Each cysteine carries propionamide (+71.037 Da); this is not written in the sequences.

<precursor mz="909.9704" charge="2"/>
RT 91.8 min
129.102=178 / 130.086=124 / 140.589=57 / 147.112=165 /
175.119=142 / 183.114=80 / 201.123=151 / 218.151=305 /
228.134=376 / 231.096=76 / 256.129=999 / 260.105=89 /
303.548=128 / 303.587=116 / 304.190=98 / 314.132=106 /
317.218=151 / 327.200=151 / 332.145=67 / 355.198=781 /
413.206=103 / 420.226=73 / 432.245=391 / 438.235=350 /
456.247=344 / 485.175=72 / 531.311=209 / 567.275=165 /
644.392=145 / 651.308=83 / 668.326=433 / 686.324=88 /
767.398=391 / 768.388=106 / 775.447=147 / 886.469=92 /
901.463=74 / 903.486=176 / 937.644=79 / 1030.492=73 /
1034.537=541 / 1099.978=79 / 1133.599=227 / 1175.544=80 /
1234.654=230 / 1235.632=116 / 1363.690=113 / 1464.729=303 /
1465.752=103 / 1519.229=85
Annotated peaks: y1-18 = 129.102, y1-17 = 130.086, y1 = 147.112, y2-17 = 201.123, y2 = 218.151, a2 = 228.134, int(TE) = 231.096, b2 = 256.129, int(MQ) = 260.105, int(TET-18) = 314.132, y3 = 317.218, a3 = 327.200, int(TET) = 332.145, b3 = 355.198, y4 = 432.245, b4-18 = 438.235, b4 = 456.247, y5 = 531.311, b5-18 = 567.275, y6 = 644.392, b6-18 = 668.326, b6 = 686.324, b7-18 = 767.398, b7-17 = 768.388, y7 = 775.447, y8-17 = 886.469, parent-17(2+) = 901.463, y8 = 903.486, y9 = 1034.537, y10 = 1133.599, b10 = 1175.544, y11 = 1234.654, y12 = 1363.690, y13 = 1464.729
Proposed sequence: [Formyl]-NLVTETVMQMLVDVAK
Conf.: strong
Also possible: none in contention
Calculated monoisotopic mass: 1817.9267 Da | Backbone bonds with an ion: 14 of 15 | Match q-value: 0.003 | Residues whose order the peaks leave open: N1-L2

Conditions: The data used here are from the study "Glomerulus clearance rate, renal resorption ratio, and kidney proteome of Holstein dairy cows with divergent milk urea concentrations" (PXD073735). The sample originates from Bos taurus. The sample: strain: German Holstein; material: kidney cortex and medulla; medium: total mixed ration, 15% crude protein. Digestion enzyme: trypsin. Run on Q Exactive HF.